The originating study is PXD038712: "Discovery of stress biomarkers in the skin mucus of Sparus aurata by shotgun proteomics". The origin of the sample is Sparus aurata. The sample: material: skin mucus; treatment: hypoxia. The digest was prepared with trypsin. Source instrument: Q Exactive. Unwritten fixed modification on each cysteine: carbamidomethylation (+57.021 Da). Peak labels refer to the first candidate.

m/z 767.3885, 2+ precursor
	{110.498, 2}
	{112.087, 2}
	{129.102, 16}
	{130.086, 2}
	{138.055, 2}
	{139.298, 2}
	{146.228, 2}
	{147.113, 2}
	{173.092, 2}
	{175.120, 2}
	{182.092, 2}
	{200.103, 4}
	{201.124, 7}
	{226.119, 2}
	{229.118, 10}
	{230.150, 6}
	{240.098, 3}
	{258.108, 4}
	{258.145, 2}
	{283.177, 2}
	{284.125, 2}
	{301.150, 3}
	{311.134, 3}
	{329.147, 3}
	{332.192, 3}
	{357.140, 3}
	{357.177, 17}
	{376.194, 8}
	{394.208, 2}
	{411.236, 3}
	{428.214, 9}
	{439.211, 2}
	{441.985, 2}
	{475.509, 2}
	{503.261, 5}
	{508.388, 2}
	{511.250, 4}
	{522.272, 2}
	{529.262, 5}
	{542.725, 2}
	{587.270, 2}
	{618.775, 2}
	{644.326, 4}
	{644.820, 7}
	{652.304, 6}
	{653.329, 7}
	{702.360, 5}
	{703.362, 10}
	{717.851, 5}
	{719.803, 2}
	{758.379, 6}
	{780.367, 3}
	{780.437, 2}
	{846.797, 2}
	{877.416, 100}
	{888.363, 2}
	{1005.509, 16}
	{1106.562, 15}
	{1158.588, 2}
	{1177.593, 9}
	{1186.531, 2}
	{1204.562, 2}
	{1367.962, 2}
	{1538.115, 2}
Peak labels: 877.416 = y8; 357.177 = b3; 1005.509 = y9; 1106.562 = y10; 229.118 = b2; 428.214 = b4; 1177.593 = y11; 376.194 = y4; 201.124 = a2; 653.329 = y12++; 644.820 = y12-NH3++; 230.150 = internal-TK; 758.379 = precursor-H2O++; 652.304 = y6; 717.851 = y13++; 503.261 = y9++; 529.262 = b5; 200.103 = internal-QA; 511.250 = b5-H2O; 258.108 = internal-EQ; 644.326 = y12-H2O++; 311.134 = internal-EQA-H2O; 240.098 = internal-EQ-H2O; 780.367 = y7; 301.150 = internal-QAT; 329.147 = internal-EQA; 1158.588 = b10; 439.211 = y8++; 226.119 = internal-PQ; 175.120 = y1; 173.092 = internal-AT; 112.087 = imm(R-NH3)
Best hit: VEQATKPQFESGGR
Chance of being right: 99%
Elemental formula: C65H104N20O23; Theoretical neutral mass: 1532.7583 Da; Error: +2.7 ppm; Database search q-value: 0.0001; Organism: Sparus aurata; Order not shown by the fragments: F9-E10, S11-G13